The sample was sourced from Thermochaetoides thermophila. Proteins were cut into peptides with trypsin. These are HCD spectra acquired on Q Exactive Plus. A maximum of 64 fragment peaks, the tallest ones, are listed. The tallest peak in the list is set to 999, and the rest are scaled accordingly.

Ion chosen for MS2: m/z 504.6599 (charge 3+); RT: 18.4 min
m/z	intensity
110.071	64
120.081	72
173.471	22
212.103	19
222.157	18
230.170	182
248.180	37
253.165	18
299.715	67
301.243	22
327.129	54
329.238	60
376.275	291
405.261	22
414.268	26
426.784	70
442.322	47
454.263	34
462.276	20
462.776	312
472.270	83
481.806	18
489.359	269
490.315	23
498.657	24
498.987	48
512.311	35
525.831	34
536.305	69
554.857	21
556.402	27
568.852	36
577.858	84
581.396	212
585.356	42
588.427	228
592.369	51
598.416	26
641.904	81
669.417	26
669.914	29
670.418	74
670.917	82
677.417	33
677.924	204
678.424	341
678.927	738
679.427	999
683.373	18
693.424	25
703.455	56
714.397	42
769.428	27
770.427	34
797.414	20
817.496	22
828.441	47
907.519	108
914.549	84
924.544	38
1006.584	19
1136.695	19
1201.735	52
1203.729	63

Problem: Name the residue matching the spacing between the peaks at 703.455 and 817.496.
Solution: Observed 114.041, residue mass 114.043, matched to asparagine (N).

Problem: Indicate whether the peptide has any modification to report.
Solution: Yes, the peptide bears a TMT 6/10/11-plex tag on the N-terminus and a TMT 6/10/11-plex tag on K9.

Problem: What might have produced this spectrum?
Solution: {"[TMT6plex]-VLRPNDVLK[TMT6plex]": "99%"}

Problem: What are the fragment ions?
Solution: {"tag ion": 230.170, "b3^2+": 299.715, "a1": 301.243, "internal-PND": 327.129, "b1": 329.238, "y1": 376.275, "b5^2+": 405.261, "b2": 442.322, "b6-NH3^2+": 454.263, "b6^2+": 462.776, "y2": 489.359, "parent-H2O^3+": 498.657, "parent-NH3^3+": 498.987, "b7^2+": 512.311, "b8^2+": 568.852, "b3-NH3": 581.396, "y3": 588.427, "y8^2+": 592.369, "b3": 598.416, "y4": 703.455, "y5": 817.496, "b6-NH3": 907.519, "y6": 914.549, "b6": 924.544, "b7-NH3": 1006.584, "b8": 1136.695}

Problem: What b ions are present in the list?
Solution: b1, b2, b3, b5, b6, b7 and b8.

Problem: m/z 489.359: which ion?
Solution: Peak at m/z 489.359, assigned y2: the last 2 residues (LK), charge 1+.